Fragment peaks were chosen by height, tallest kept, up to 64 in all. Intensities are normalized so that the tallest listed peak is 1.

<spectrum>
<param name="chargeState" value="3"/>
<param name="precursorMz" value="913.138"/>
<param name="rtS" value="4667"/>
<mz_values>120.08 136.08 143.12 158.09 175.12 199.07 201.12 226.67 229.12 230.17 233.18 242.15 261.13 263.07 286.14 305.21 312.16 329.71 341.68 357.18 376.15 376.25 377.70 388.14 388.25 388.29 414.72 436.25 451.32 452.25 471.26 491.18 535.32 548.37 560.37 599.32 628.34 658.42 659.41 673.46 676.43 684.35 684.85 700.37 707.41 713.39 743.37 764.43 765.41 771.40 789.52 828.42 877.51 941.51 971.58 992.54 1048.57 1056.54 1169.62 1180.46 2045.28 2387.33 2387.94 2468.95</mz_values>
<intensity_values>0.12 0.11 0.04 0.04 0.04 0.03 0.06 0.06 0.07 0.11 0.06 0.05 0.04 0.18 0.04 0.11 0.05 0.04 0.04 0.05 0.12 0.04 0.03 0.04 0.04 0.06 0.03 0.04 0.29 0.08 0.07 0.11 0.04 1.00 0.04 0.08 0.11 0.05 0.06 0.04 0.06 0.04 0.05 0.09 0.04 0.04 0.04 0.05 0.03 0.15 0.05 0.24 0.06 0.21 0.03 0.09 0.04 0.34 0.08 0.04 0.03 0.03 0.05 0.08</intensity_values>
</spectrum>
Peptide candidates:
1. [TMTpro]-M[Oxidation]FTAGIDLMDM[Oxidation]ASDILQPK[TMTpro], low, 55%
2. [TMTpro]-M[Oxidation]FTAGIDLM[Oxidation]DMASDILQPK[TMTpro], low, 45%
These differ only in where the modification sits.
Protein: Delta(3,5)-Delta(2,4)-dienoyl-CoA isomerase, mitochondrial (ECH1, Q13011)
Taxon: Homo sapiens
Observed mass: 2736.392 Da
Peak identities (first sequence): 548.37 = y2; 1056.54 = b7; 451.32 = y1; 828.42 = b5; 941.51 = b6; 263.07 = DM[Oxidation] internal; 771.40 = b4; 120.08 = F immonium; 305.21 = cleaved tag; 700.37 = b3; 992.54 = b7-CH4SO; 452.25 = b1; 1169.62 = b8; 599.32 = b2; 229.12 = ID internal; 877.51 = b6-CH4SO; 659.41 = y3-NH3; 676.43 = y3; 201.12 = ID-CO internal; 357.18 = AGID internal; 764.43 = b5-CH4SO; 789.52 = y4; 658.42 = y3-H2O; 242.15 = LQ internal; 535.32 = b2-CH4SO; 286.14 = GID internal; 707.41 = b4-CH4SO

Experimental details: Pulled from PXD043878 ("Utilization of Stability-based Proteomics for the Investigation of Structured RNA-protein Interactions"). The sample was obtained from Homo sapiens. Conditions of this sample: strain: LNCaP; material: nuclear lysate. The proteins underwent trypsin digestion. MS2 spectra: HCD, acquired on Orbitrap Exploris 480.